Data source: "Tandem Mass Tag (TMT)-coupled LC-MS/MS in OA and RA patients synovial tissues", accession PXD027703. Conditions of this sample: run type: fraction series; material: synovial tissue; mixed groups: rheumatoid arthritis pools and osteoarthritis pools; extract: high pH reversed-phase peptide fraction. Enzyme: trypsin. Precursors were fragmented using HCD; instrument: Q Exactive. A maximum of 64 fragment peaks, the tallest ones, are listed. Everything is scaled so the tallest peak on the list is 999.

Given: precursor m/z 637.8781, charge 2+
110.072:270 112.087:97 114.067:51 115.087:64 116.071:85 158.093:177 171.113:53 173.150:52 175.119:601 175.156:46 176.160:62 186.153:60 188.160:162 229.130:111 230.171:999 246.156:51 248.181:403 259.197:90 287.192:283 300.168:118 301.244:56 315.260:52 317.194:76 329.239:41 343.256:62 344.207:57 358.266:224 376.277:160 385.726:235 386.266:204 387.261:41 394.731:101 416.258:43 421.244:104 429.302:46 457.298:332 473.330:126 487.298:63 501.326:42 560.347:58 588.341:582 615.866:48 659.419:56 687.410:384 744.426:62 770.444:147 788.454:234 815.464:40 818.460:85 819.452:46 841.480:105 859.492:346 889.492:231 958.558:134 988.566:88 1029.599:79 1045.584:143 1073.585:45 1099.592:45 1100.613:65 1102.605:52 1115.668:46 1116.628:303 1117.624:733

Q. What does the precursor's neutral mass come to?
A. The calculation (m/z − 1.00728) × 2 returns 1273.742 Da.

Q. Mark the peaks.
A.
ion	m/z
y1 +R	175.119
y2 +A	246.156
y3 +A	317.194
y4 +V	416.258
y5 +A	487.298
y7++ +VT	344.207
y8 +M	818.460
y9 +A	889.492
y10 +V	988.566
b1 +[+229.1629]-G	287.192
b2 +V	386.266
b3 +A	457.298
b4 +M	588.341
b5 +V	687.410
b6 +T	788.454
b7 +A	859.492
b8 +V	958.558
b9 +A	1029.599
y1-NH3	158.093
y2-NH3	229.130
y3-NH3	300.168
b6-H2O	770.444
b7-H2O	841.480
a1	259.197
a2	358.266
a3	429.302
a4	560.347
internal VA	171.113
imm. R-NH3	112.087
intact tag	230.171

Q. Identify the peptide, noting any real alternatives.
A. [+229.1629]-GVAMVTAVAAR (prob. 99%)